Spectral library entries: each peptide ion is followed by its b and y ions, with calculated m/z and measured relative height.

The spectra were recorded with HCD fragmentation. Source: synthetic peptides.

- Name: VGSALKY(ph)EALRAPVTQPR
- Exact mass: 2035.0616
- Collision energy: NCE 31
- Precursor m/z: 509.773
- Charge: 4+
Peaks
[157.097,7] "b2"
[175.119,3] "y1"
[272.172,7] "y2"
[400.230,1] "y3"
[462.772,3] "y8^2+"
[501.278,11] "y4"
[519.314,3] "y9^2+"
[536.947,11] "y13^3+"
[554.833,7] "y10^2+"
[574.641,16] "y14^3+"
[598.320,12] "y15^3+"
[619.354,5] "y11^2+"
[621.324,4] "b17^3+"
[627.331,38] "y16^3+"
[646.338,100] "y17^3+"
[670.342,5] "b12^2+"
[697.399,5] "y6"
[718.869,1] "b13^2+"
[740.869,21] "y12^2+"
[768.436,4] "y7"
[804.917,16] "y13^2+"
[861.459,6] "y14^2+"
[896.977,2] "y15^2+"

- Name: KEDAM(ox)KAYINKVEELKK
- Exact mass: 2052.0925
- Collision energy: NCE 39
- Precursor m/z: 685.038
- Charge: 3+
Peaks
[147.113,100] "y1"
[258.145,29] "b2"
[275.208,79] "y2"
[373.172,36] "b3"
[388.292,36] "y3"
[444.209,14] "b4"
[517.334,21] "y4"
[591.244,14] "b5"
[646.377,36] "y5"
[719.339,14] "b6"
[745.445,43] "y6"
[790.376,7] "b7"
[873.540,14] "y7"
[953.440,7] "b8"
[987.583,29] "y8"
[1100.667,14] "y9"
[1263.731,14] "y10"
[1334.768,14] "y11"

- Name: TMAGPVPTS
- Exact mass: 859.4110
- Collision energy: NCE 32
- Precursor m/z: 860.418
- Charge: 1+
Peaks
[207.098,6] "y2"
[233.095,10] "b2"
[304.150,100] "y3"
[361.154,8] "b4"
[403.219,2] "y4"
[458.207,4] "b5"
[500.271,4] "y5"
[557.275,12] "b6"
[628.330,3] "y7"

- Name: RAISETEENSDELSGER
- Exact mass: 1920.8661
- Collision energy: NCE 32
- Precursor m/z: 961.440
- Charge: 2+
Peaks
[175.119,67] "y1"
[561.299,33] "y5"
[690.342,100] "y6"
[1232.539,100] "b11"
[1361.582,33] "b12"

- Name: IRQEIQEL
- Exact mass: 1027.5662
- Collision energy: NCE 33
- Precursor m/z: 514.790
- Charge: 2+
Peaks
[132.102,34] "y1"
[261.145,4] "y2"
[264.150,4] "b4^2+"
[270.192,5] "b2"
[320.692,2] "b5^2+"
[389.203,1] "y3"
[398.251,16] "b3"
[449.243,3] "b7^2+"
[527.294,100] "b4"
[640.378,69] "b5"
[768.436,68] "b6"
[897.479,31] "b7"
[915.489,3] "y7"

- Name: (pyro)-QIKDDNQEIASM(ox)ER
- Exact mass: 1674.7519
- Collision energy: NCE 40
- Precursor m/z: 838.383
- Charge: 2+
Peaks
[175.119,100] "y1"
[225.123,8] "b2"
[304.162,30] "y2"
[353.218,9] "b3"
[468.245,79] "b4"
[490.229,3] "y8^2+"
[538.229,26] "y4"
[583.272,73] "b5"
[609.266,45] "y5"
[613.288,4] "b11^2+"
[662.278,4] "y11^2+"
[697.315,14] "b6"
[722.350,21] "y6"
[825.374,7] "b7"
[851.393,15] "y7"
[954.416,7] "b8"
[979.451,4] "y8"
[1093.494,6] "y9"
[1208.521,4] "y10"
[1323.548,3] "y11"

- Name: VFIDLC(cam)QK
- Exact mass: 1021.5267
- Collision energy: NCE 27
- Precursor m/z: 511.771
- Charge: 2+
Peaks
[147.113,1] "y1"
[247.144,43] "b2"
[275.171,2] "y2"
[360.228,2] "b3"
[388.702,5] "y6^2+"
[435.202,7] "y3"
[462.236,4] "y7^2+"
[475.255,2] "b4"
[548.286,15] "y4"
[663.313,44] "y5"
[776.397,100] "y6"
[923.466,23] "y7"